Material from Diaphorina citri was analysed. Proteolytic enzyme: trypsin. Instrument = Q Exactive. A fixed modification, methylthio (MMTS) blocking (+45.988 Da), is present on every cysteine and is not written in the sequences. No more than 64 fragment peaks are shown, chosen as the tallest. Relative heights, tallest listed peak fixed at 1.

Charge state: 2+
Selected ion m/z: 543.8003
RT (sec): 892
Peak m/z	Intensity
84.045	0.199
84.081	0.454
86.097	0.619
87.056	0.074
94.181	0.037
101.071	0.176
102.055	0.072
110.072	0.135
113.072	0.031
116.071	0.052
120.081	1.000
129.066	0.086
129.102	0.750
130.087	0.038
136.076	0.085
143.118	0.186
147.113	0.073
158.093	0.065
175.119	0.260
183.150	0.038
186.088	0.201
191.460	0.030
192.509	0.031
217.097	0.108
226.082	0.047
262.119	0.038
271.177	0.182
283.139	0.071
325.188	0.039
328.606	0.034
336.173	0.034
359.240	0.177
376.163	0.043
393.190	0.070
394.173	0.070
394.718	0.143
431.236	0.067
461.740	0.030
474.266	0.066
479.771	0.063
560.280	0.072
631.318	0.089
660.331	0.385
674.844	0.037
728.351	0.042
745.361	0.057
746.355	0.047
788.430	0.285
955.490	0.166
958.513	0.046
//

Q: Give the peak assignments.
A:
m/z 175.119: y1
m/z 359.240: y3
m/z 474.266: y4
m/z 660.331: y6
m/z 788.430: y7
m/z 394.718: y7++
m/z 479.771: y9++
m/z 129.066: b2
m/z 186.088: b3
m/z 728.351: b8
m/z 101.071: a2
m/z 158.093: a3
m/z 84.081: Imm-K-NH3
m/z 86.097: Imm-L/I

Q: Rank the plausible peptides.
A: GAGIKDADIAR
ID confidence: high, 99%
Also possible: none

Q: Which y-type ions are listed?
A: y1, y3, y4, y6, y7 and y9.

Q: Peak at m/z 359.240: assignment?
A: It is y3 at m/z 359.240: the last 3 residues (IAR), charge 1+.